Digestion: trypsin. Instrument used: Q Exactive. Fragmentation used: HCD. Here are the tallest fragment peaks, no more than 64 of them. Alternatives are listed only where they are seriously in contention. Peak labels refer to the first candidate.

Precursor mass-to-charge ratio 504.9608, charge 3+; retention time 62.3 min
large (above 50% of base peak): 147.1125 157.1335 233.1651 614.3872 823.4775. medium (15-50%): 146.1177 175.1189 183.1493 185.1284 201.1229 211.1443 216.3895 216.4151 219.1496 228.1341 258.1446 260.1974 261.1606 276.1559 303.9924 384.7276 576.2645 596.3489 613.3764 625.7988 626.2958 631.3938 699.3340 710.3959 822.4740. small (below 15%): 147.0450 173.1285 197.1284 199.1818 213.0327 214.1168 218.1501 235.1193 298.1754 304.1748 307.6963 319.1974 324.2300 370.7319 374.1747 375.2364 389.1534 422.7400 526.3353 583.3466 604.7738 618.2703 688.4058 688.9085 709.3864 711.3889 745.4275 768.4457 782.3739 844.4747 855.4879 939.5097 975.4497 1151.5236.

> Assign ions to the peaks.
614.39 [y6] | 147.11 [y1] | 201.12 [y2-NH3] | 631.39 [b6] | 384.73 [b7++] | 613.38 [b6-H2O] | 298.18 [int PVT] | 745.43 [y7] | 768.45 [b7] | 688.91 [y13++ isotope] | 235.12 [b2] | 324.23 [int PLL] | 583.35 [y11++] | 218.15 [y2] | 688.41 [y13++] | 307.70 [y6++] | 939.51 [y9]

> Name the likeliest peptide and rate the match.
1. HPLLLGHMPVTVAK - 99%

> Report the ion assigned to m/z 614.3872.
Peak m/z 614.3872 -> y6: the last 6 residues (PVTVAK), charge 1+.

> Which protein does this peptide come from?
Rho guanine nucleotide exchange factor 10 (ARHGEF10, E1BH05), residues 882 to 895.

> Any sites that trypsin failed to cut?
Zero.

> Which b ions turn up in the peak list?
b2, b6 and b7.